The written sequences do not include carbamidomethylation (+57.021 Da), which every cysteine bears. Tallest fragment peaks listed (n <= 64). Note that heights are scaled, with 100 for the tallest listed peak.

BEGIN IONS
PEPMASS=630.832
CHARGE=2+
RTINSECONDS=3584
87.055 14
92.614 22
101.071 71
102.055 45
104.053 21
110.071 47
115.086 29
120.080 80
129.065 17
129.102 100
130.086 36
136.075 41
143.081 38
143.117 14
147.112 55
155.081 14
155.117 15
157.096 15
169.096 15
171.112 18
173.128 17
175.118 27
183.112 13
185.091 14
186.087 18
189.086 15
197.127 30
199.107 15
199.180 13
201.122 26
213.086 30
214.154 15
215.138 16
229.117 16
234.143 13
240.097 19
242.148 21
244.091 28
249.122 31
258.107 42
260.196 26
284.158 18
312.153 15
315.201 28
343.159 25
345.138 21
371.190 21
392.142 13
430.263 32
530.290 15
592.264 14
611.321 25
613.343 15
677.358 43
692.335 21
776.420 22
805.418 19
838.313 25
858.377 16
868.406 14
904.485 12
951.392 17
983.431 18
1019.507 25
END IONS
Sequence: AAVDQVFTNPAK - secure, 99%
Elemental formula: C56H89N15O18
Calculated mass: 1259.6510 Da
Cleavages seen: 8 of 11
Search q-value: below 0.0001
Organism: Sparus aurata
Neutral mass: 1259.649 Da
Fragment assignments:
ion	m/z
y1	147.112
y3	315.201
y5	530.290
y6	677.358
y7	776.420
y8	904.485
y9	1019.507
b2	143.081
b3	242.148
y1-H2O	129.102
y1-NH3	130.086
y2-NH3	201.122
a2	115.086
a3	214.154
int. VDQ	343.159
imm. N	87.055
imm. Q	101.071
imm. F	120.080

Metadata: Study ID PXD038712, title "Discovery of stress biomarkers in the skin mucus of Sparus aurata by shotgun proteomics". organism=Sparus aurata. Sample details: material: skin mucus; treatment: repeated net-handling. Protease: trypsin. Instrument | Q Exactive.